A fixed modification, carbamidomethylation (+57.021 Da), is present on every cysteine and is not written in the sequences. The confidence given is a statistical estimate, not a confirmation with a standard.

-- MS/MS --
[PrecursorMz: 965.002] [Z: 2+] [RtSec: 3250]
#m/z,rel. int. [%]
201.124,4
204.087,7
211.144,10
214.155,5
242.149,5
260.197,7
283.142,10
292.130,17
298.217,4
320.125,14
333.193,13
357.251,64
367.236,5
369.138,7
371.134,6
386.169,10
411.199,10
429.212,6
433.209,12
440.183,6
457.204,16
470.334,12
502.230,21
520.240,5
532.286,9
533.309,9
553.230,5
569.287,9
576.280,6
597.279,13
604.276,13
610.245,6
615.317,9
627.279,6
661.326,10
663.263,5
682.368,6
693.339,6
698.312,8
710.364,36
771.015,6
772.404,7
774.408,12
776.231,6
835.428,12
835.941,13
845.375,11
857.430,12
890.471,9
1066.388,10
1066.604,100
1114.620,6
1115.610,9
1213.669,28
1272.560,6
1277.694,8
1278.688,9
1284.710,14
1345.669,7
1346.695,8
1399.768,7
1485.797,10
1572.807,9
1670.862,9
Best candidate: TGTPSSNAFPGQQWLPLK, probability 99%
Modifications: none; Elemental formula: C88H133N23O26; Matched intensity: 52%; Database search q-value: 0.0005; Species: Galleria mellonella; Measured neutral mass: 1927.989 Da
Peak identities: 1066.604 is y9, 357.251 is y3, 710.364 is internal PGQQWL, 1213.669 is y10, 457.204 is internal PSSNA, 1284.710 is y11, 597.279 is internal PGQQW, 604.276 is internal PSSNAF, 835.428 is y15^2, 470.334 is y4, 845.375 is b9-H2O, 283.142 is internal PGQ, 386.169 is internal PSSN, 411.199 is internal PGQQ, 1485.797 is y13, 1572.807 is y14, 698.312 is b8-H2O, 260.197 is y2, 627.279 is b7-H2O

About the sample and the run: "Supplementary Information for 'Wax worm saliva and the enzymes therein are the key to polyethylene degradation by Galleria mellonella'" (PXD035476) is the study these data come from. Source species: Galleria mellonella. Conditions of this sample: material: saliva; time: larva; medium: beeswax. Proteolytic enzyme: trypsin. Instrument: Q Exactive HF.